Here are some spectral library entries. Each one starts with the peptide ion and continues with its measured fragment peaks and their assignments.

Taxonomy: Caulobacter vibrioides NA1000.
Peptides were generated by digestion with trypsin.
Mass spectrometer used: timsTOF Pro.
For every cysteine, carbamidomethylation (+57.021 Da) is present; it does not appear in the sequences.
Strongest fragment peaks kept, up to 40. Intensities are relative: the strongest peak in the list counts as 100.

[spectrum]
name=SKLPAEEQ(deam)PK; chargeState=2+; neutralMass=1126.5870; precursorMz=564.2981
[224.174,2];
[267.168,2];
[270.145,2];
[270.180,9];
[298.133,2];
[311.206,10] [b3-H2O];
[312.186,4] [b3-NH3];
[326.786,2];
[329.217,35] [b3];
[329.239,4];
[373.214,2] [y3];
[388.729,2];
[399.186,2];
[400.199,2] [y7++];
[400.696,2];
[413.231,2];
[422.830,2];
[426.266,2] [b4];
[433.683,3];
[447.711,2];
[456.735,2] [y8++];
[463.713,3];
[489.678,2];
[510.210,3];
[520.779,2] [y9++];
[539.214,2];
[540.257,5];
[555.786,6] [prec-NH3++];
[556.222,17] [internal-PAEEQ(deam)];
[558.193,2];
[619.338,2];
[631.285,4] [y5];
[669.270,2];
[702.321,3] [y6];
[782.375,2];
[799.333,4];
[799.381,100] [y7];
[912.466,20] [y8];
[917.337,3];
[1127.592,46] [prec]
Assignment confidence: fairly high